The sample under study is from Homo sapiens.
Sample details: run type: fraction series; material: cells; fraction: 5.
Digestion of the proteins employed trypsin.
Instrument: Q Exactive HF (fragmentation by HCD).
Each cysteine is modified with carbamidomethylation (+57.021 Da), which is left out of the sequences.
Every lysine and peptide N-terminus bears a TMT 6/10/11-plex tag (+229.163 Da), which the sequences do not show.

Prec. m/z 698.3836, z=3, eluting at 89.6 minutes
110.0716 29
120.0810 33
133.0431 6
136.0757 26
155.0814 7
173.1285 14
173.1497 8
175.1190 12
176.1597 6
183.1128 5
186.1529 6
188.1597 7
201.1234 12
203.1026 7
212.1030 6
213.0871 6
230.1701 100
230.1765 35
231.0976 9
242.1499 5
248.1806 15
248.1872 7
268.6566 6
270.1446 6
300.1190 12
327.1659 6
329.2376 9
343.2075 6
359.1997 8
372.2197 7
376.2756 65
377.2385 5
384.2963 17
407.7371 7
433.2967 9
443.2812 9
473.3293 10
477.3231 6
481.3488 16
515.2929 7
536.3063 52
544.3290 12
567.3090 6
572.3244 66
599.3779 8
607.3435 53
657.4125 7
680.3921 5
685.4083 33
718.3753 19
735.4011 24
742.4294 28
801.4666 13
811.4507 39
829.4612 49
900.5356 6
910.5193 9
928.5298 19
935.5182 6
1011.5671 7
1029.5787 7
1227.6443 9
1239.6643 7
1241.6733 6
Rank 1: VNQ(+0.98)IGSVTESLQACK
Match probability: 80%
Competing matches: VNQ(+0.98)IGSVTESIQACK (15%)
Measured neutral mass: 2092.129 Da
Peak assignments (first sequence): intact tag = 230.1701, b3 = 572.3244, y1 = 376.2756, y3 = 607.3435, y2 = 536.3063, b6 = 829.4612, b6-18 = 811.4507, b4 = 685.4083, b5 = 742.4294, y4 = 735.4011, y4-17 = 718.3753, b7 = 928.5298, int. VT-28 = 173.1285, a6 = 801.4666, int. VT = 201.1234, a3 = 544.3290, b10-18 = 1227.6443, b1 = 329.2376, b2 = 443.2812, b7-18 = 910.5193, int. TE = 231.0976, a4 = 657.4125, b8-18 = 1011.5671, int. TE-28 = 203.1026, b8 = 1029.5787, a7 = 900.5356, Imm-C(cam) = 133.0431, y2^2 = 268.6566, int. TE-18 = 213.0871, y6 = 935.5182, int. LQ = 242.1499, int. VT-18 = 183.1128